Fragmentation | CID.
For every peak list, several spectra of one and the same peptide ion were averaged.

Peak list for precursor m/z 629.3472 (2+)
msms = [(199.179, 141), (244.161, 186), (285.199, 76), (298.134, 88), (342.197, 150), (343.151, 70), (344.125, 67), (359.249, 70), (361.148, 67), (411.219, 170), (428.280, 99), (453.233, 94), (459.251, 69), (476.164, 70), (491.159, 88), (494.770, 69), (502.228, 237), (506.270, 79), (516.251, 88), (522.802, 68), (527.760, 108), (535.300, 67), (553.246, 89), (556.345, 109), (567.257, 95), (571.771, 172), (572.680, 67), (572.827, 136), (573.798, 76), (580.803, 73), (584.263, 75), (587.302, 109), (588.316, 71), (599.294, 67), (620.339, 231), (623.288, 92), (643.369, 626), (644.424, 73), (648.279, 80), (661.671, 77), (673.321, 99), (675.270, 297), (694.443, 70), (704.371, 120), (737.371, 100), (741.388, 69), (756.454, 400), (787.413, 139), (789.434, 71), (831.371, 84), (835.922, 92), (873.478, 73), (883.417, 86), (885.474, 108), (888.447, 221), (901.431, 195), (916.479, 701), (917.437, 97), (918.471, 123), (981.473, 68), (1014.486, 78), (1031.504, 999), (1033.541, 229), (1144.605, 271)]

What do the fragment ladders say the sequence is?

For the precursor at m/z 629.3472 in charge state 2+, the neutral mass is 1256.680 Da.

y ions read from the C-terminal end; the starting point is water plus a proton (19.018):
y2 244.161: +225.143 = a gap consistent with K + P
y4 428.280: +184.119 = a gap consistent with A + L/I
y5 556.345: +128.065 = Q
y6 643.369: +87.024 = S
y7 756.454: +113.085 = L/I
y? 916.479: +160.025 = a gap consistent with C + G
y? 1031.504: +115.025 = D
y? 1144.605: +113.101 = L/I
What is left from the last y ion to MH+: 113.08 = L/I

b series, N-terminal end first, starting from the mass of a proton (1.007):
b? 342.197: +341.190 = residues left unassigned
b? 502.228: +160.031 = a gap consistent with C + G
b? 901.431: +399.203 = residues left unassigned
Last b ion to whole peptide (MH+, less water): 338.25 = residues left unassigned

The complement of y 428.280 lies 71.02 from b 901.431: A
The complement of y 244.161 lies 113.10 from b 901.431: L/I

These singly charged ions give only part of the sequence: LLD(160.031 Da)LSQAL(225.143 Da). Read L as L or I.

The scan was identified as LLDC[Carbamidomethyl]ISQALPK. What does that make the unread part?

C[Carbamidomethyl] weighs 160.031, for the gap of 160.031.
PK weighs 225.148, for the gap of 225.143.
The whole peptide comes to 1256.680 Da, against 1256.680 measured.

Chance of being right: 99%
Peak labels: y9 1031.504, y8 916.479, y6 643.369, y7 756.454, y10 1144.605, b4 502.228, p-H2O²⁺ 620.339, b8 901.431, y2 244.161, b3 342.197, a2 199.179, y5 556.345, y4 428.280, y9²⁺ 516.251, b8-H2O 883.417, y9-NH3 1014.486, internal-C[Carbamidomethyl]IS 361.148